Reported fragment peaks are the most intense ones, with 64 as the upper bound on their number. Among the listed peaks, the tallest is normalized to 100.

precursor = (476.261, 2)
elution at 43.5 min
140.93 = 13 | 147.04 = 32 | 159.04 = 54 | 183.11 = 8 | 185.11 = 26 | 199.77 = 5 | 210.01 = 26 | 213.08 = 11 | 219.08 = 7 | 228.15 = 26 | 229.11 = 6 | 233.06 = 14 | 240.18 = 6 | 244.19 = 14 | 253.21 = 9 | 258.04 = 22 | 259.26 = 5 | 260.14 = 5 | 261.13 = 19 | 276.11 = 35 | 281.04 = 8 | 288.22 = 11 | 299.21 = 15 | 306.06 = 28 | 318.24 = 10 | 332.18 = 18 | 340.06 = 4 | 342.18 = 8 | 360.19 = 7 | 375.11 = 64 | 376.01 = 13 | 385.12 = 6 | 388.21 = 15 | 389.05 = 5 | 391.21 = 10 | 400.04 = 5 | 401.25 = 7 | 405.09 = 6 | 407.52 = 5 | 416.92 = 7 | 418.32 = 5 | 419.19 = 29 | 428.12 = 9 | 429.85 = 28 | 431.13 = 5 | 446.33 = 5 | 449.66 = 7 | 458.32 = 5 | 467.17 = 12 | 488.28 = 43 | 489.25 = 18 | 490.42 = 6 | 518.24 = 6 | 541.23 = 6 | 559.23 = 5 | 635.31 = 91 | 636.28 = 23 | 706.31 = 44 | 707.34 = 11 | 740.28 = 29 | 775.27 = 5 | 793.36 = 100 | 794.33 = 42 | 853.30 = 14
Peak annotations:
ion	m/z
y1 +K	147.04
y2 +E	276.11
y3 +V	375.11
y4 +I	488.28
y5 +F	635.31
y5++	318.24
y6 +A	706.31
y7 +S	793.36
b2 +GT	159.04
y2-H2O	258.04
b2-H2O	140.93
b6-H2O	559.23
parent-H2O++	467.17
y3 iso1	376.01
y4 iso1	489.25
y5 iso1	636.28
y6 iso1	707.34
y7 iso1	794.33
Top hit: GTSAFIVEK - confident
PTMs: none; Chemical formula: C43H70N10O14; Share of listed intensity explained: 55%; Backbone bonds with an ion: 7 of 8; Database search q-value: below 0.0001; From protein: Acyl-CoA dehydrogenase, C-terminal domain protein (HMPREF0389_00744, D6GPX1); Neutral mass: 950.507 Da; Order not fixed by the main ion series: G1-T2

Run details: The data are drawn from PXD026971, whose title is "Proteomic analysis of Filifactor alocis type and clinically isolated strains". The biological source of the sample is Filifactor alocis. The proteins were cleaved with trypsin. The instrument was Orbitrap Fusion, and the fragmentation method was HCD. MS2 resolution: low (0.5 m/z tolerance).